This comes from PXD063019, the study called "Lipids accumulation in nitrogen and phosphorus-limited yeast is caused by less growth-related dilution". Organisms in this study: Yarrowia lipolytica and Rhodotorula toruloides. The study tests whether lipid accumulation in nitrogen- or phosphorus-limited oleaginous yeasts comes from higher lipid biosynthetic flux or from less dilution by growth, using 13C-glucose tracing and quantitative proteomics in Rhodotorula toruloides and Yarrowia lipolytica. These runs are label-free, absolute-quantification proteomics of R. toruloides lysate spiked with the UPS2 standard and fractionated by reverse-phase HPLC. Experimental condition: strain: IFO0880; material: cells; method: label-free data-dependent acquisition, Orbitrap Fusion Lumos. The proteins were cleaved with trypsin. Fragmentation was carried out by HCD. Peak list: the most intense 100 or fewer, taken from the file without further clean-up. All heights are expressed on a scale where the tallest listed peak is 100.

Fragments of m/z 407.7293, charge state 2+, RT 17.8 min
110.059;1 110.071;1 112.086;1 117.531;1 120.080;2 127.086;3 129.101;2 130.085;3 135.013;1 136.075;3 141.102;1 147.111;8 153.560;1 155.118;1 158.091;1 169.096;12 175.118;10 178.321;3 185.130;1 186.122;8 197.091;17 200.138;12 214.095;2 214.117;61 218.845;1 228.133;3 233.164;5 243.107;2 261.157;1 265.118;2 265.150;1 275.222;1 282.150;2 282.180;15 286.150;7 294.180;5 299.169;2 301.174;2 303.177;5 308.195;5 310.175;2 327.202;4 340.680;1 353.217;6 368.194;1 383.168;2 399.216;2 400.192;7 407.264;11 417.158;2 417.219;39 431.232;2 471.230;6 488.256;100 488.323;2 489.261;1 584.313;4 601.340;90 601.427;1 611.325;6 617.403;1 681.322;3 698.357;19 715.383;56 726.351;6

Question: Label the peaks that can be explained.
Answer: y1 at 175.118 | y2 at 303.177 | y3 at 417.219 | y4 at 488.256 | y5 at 601.340 | y5++ at 301.174 | y6 at 715.383 | b2 at 214.117 | b3 at 327.202 | y1-NH3 at 158.091 | y2-NH3 at 286.150 | y3-NH3 at 400.192 | y4-NH3 at 471.230 | y5-NH3 at 584.313 | y6-NH3 at 698.357 | b2-NH3 at 197.091 | b3-NH3 at 310.175 | a2 at 186.122 | prec-NH3++ at 399.216 | internal IA at 185.130 | internal NI-CO at 200.138 | internal NI at 228.133 | internal NQ at 243.107 | internal NIA at 299.169 | immonium R-NH3 at 112.086 | y4 isotope at 489.261

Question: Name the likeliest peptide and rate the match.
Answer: VNIANQR (very strong)

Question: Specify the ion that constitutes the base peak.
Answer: For m/z 488.256, the assignment is y4: the last 4 residues (ANQR), charge 1+.